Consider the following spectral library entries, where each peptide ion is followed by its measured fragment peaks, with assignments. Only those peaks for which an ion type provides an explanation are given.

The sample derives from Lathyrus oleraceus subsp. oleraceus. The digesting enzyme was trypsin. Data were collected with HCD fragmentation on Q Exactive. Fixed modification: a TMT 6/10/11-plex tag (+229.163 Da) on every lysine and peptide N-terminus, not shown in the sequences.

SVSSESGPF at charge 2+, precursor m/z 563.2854
[263.139:100] (y2)
[317.202:44] (b1)
[230.170:43] (whole tag)
[719.377:39] (b5)
[503.303:33] (b3)
[416.270:28] (b2)
[691.381:25] (a5)
[590.335:23] (b4)
[806.410:21] (b6)
[155.081:21] (internal GP)
[388.276:17] (a2)
[572.324:15] (b4-H2O)
[863.425:12] (b7)
[778.414:11] (a6)
[788.399:9] (b6-H2O)
[289.207:8] (a1)
[120.081:8] (Imm-F)
[475.307:7] (a3)
[845.423:7] (b7-H2O)
[701.361:7] (b5-H2O)
[485.293:7] (b3-H2O)
[320.160:5] (y3)
[166.086:4] (y1)
[835.438:3] (a7)
[398.260:2] (b2-H2O)
[175.071:2] (internal SS)
[302.149:2] (y3-H2O)
Assignment confidence: secure, 99%

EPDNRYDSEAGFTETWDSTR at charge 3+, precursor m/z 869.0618
[363.198:100] (y3)
[359.212:91] (b1)
[230.170:89] (whole tag)
[571.292:85] (b3)
[175.119:67] (y1)
[331.217:53] (a1)
[159.092:46] (Imm-W)
[120.081:41] (Imm-F)
[136.076:30] (Imm-Y)
[560.268:24] (b7 2+)
[158.092:23] (y1-NH3)
[765.356:20] (y6)
[549.241:19] (internal DNRY)
[1270.568:18] (y11)
[1486.640:18] (y13)
[112.087:15] (Imm-R-NH3)
[213.087:15] (internal PD)
[668.307:15] (b9 2+)
[1017.940:14] (y17 2+)
[824.410:14] (b5-NH3)
[732.333:14] (b11 2+)
[259.140:13] (y2-NH3)
[421.221:13] (b5 2+)
[478.226:12] (y4)
[288.134:11] (internal TW)
[260.139:11] (internal TW-CO)
[995.441:11] (y8)
[1199.536:11] (y10)
[231.098:11] (internal TE)
[664.304:11] (y5)
[761.319:11] (internal PDNRYD)
[276.167:10] (y2)
[189.087:10] (internal ST)
[271.151:10] (internal NR)
[703.824:9] (b10 2+)
[805.869:9] (b12 2+)
[345.186:9] (y3-H2O)
[685.334:8] (b4)
[346.172:8] (y3-NH3)
[921.414:8] (b14 2+ iso1)
[894.395:7] (y7)
[327.130:7] (internal PDN)
[461.200:7] (y4-NH3)
[185.092:6] (internal PD-CO)
[1399.611:6] (y12)
[920.910:6] (b14 2+)
Assignment confidence: secure, 99%